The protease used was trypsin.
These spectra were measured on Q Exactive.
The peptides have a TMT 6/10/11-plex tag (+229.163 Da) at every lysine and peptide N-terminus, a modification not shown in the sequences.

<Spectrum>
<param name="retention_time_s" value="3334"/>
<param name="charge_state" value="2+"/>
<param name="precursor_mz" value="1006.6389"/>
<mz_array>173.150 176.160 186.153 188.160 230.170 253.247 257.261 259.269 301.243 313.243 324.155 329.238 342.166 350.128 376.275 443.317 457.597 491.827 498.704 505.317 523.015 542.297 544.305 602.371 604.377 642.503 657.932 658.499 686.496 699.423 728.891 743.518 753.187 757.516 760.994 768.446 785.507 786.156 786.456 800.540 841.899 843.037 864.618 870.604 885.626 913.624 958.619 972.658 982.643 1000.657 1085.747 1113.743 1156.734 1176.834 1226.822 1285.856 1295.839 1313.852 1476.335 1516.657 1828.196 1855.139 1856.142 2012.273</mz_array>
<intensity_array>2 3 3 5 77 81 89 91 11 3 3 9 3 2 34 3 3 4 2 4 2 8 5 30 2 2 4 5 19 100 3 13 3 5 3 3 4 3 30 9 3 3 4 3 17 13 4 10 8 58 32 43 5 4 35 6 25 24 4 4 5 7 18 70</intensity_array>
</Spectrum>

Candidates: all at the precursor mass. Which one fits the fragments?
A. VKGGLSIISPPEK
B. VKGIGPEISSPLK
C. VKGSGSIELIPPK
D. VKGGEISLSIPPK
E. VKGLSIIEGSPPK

Best fit: A
How many b and y ions does each candidate match? 14 for A, 5 for B, 4 for C, 5 for D and 4 for E.

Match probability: 99%
Peak annotations: 230.170: intact tag; 301.243: a1; 324.155: internal-PPE; 329.238: b1; 376.275: y1; 491.827: b6-H2O++; 505.317: y2; 602.371: y3; 658.499: a2; 686.496: b2; 699.423: y4; 743.518: b3; 768.446: y5-H2O; 786.456: y5; 800.540: b4; 885.626: a5; 913.624: b5; 972.658: a6; 982.643: b6-H2O; 1000.657: b6; 1085.747: a7; 1113.743: b7; 1226.822: b8; 1285.856: a9; 1295.839: b9-H2O; 1313.852: b9; 2012.273: parent